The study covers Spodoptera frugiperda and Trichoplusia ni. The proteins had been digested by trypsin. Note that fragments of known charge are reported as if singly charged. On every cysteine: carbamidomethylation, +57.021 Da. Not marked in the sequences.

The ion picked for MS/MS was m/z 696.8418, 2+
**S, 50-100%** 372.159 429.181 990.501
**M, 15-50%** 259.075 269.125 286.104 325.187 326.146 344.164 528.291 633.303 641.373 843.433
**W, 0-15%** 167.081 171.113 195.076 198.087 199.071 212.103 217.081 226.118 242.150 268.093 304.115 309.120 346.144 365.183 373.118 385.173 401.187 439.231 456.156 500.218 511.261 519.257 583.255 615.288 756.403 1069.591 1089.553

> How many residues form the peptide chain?
It has 12 residues.

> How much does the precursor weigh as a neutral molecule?
1391.669 Da, the result of (m/z minus 1.00728) times 2.

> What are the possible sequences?
DTSVFSDLPQQR
Confidence: confident
Alternative assignments: nothing close

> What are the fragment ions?
b2-18: 199.071
b2: 217.081
b3-18: 286.104
b3: 304.115
b4-18: 385.173
y4-17: 511.261
y4: 528.291
y5: 641.373
y6: 756.403
y7: 843.433
y8: 990.501
y9: 1089.553

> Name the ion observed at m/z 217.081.
At m/z 217.081 the ion is b2, which denotes the first 2 residues (DT), charge 1+.

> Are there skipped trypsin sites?
It has none.

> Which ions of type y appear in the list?
y4, y5, y6, y7, y8 and y9.